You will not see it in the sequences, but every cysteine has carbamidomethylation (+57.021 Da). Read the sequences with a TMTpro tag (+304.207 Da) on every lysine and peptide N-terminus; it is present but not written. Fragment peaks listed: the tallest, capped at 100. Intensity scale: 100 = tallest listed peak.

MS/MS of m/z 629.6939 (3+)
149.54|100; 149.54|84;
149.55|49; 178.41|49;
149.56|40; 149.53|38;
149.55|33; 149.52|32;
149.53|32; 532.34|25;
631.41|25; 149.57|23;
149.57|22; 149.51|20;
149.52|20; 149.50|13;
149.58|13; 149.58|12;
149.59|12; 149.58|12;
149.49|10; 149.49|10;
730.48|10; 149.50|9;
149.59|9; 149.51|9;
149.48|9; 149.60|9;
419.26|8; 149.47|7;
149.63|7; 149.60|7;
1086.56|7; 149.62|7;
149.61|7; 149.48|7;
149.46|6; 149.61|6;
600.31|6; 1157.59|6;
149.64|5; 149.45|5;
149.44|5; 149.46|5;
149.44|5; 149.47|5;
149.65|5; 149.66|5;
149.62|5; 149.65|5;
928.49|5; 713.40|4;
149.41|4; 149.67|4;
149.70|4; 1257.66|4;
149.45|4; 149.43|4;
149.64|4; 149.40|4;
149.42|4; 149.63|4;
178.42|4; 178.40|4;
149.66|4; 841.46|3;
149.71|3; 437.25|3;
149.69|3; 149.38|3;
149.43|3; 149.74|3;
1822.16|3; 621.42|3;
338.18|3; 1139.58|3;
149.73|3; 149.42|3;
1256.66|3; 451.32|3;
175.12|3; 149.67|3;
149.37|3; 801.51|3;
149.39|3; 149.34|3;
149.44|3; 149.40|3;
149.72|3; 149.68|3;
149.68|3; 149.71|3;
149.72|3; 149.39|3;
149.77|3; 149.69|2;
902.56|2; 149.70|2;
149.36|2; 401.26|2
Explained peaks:
175.12	y1
338.18	y2
437.25	y3
600.31	y4
713.40	y5
841.46	y6
928.49	y7
1086.56	y9
1157.59	y10
1256.66	y11
419.26	b1
532.34	b2
631.41	b3
730.48	b4
801.51	b5
1139.58	y10-H2O
1257.66	y11 isotope
Rank 1: NLVVAGTSQLYVYR
Confidence in the match: 90%
Bond coverage: 12 of 13
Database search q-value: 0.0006
Measured neutral mass: 1886.060 Da
Order not fixed by the main ion series: G6-T7

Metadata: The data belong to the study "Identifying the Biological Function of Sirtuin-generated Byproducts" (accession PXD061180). Material from Homo sapiens was analysed. Sample details: strain: HCT116; material: cell lysate; extract: soluble fraction after 48-58 °C heat gradient; multiplexed treatments: water control, O-acetyl-ADP-ribose, ADP-ribose, nicotinamide, NAD, AMP (1 mM each). Proteins were cut into peptides with trypsin. MS instrument: Orbitrap Fusion Lumos | fragmentation: HCD.